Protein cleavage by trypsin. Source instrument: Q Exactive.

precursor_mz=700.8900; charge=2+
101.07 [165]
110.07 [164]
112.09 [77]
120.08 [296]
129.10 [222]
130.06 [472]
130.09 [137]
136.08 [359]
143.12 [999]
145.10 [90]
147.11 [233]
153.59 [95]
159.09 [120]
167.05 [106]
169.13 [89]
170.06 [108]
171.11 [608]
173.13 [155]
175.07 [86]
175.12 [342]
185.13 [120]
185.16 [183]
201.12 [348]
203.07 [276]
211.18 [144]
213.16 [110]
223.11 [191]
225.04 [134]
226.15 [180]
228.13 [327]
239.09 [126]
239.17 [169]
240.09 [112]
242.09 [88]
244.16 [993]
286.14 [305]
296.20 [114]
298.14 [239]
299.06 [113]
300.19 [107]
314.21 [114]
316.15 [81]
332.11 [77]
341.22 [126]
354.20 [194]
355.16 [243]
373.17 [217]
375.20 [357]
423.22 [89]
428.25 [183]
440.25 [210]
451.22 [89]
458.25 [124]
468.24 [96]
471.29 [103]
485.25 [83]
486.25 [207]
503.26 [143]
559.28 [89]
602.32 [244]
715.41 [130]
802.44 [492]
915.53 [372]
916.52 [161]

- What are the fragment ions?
  147.11 y1; 244.16 y2; 375.20 y3; 503.26 y4; 602.32 y5; 715.41 y6; 802.44 y7; 915.53 y8; 171.11 b2; 286.14 b3; 373.17 b4; 129.10 y1-H2O; 130.09 y1-NH3; 226.15 y2-H2O; 485.25 y4-H2O; 355.16 b4-H2O; 468.24 b5-H2O; 143.12 a2; 173.13 SL-CO internal; 175.07 DS-CO internal; 185.16 IV-CO internal; 201.12 SL internal; 203.07 DS internal; 213.16 IV internal; 228.13 VQ internal; 296.20 SLL-H2O internal; 298.14 LDS-H2O internal; 300.19 SIV internal; 314.21 SLL internal; 316.15 LDS internal; 341.22 IVQ internal; 428.25 SIVQ internal; 101.07 imm(Q)

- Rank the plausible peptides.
  GLDSLLSIVQMPK, very strong, 99%